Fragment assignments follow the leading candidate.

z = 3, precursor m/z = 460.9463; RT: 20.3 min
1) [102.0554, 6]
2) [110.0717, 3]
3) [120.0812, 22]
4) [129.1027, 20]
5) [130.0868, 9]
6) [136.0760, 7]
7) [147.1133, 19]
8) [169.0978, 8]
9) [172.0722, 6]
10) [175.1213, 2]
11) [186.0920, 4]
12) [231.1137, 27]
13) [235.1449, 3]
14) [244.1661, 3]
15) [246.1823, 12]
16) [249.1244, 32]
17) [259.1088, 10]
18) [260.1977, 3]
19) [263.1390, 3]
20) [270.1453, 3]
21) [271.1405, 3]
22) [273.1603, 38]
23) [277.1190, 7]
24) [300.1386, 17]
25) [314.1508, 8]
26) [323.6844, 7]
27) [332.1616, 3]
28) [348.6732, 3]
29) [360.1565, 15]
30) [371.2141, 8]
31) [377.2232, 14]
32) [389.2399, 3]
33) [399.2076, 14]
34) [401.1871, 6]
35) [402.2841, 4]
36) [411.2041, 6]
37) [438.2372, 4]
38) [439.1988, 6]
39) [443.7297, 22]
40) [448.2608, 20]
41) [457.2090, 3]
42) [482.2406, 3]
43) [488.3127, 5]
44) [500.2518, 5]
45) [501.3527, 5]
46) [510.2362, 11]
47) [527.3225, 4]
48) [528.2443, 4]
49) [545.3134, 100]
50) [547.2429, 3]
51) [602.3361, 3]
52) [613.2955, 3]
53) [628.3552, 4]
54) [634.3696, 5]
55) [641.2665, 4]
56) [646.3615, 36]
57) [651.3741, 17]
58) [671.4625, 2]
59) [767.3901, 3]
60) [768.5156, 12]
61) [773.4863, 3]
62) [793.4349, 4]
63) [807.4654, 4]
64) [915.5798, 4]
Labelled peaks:
m/z 120.0812: Imm-F
m/z 129.1027: y1-H2O
m/z 147.1133: y1
m/z 768.5156: y7
m/z 130.0868: y1-NH3
m/z 501.3527: y4
m/z 634.3696: y11++
m/z 915.5798: y8
m/z 402.2841: y3
m/z 110.0717: Imm-H
m/z 767.3901: b7
m/z 671.4625: y6
Top hit: INTHFPGLVVRK (0.90)
Modifications: none
Molecular formula: C64H105N19O15
Monoisotopic mass: 1379.8038 Da
Backbone bonds with an ion: 8 of 11
Neutral mass: 1379.817 Da
Order not shown by the fragments: N2-H4, V10-R11
Probably mixed in: NGVYVELK, charge 2, m/z 461.26; its peaks: b2 172.0722, y2 260.1977, b3 271.1405, y3 389.2399, y4 488.3127, y5 651.3741, y7 807.4654

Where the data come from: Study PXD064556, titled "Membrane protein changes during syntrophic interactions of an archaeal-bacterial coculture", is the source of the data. Species listed for the study: Nitratidesulfovibrio vulgaris str. Hildenborough and Methanococcus maripaludis S2. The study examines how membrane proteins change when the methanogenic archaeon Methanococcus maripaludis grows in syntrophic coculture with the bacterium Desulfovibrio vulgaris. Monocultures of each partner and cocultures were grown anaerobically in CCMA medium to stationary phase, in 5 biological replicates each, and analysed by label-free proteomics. Enzyme: trypsin. Instrument: Orbitrap Exploris 480; fragmentation: HCD.